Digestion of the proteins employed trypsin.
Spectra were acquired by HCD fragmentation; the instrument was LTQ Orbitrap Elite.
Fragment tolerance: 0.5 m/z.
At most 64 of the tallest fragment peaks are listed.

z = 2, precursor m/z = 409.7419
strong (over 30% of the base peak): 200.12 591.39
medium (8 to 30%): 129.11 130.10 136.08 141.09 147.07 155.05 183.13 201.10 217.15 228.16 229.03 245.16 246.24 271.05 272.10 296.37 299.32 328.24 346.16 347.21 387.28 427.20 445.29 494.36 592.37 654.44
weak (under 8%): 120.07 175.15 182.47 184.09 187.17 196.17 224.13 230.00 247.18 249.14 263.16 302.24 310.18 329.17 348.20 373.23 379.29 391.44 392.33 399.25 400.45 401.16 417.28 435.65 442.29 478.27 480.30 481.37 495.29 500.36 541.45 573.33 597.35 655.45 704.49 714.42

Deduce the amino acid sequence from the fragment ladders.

The neutral mass is 817.469 Da for the 2+ precursor at m/z 409.7419.

Beginning at water plus a proton (19.018), read the y ions from the C-terminus:
y1 147.07: +128.05 = K/Q
y2 246.24: +99.17 = V
y3 347.21: +100.97 = T
y4 494.36: +147.15 = F
y5 591.39: +97.03 = P
y6 704.49: +113.10 = L/I
From the last y ion up to MH+: 113.99 = N

The assignment is NLPFTVK, and calculation gives its mass as 817.470 Da. The masses do not tell L from I or K from Q, so that choice is not read from the ladders.

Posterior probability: 0.99
Fragment matches:
120.07	immonium F
129.11	y1-18
147.07	y1
200.12	a2
228.16	b2
246.24	y2
296.37	y5^2
347.21	y3
494.36	y4
495.29	y4 isotope
591.39	y5
592.37	y5 isotope
654.44	b6-18
704.49	y6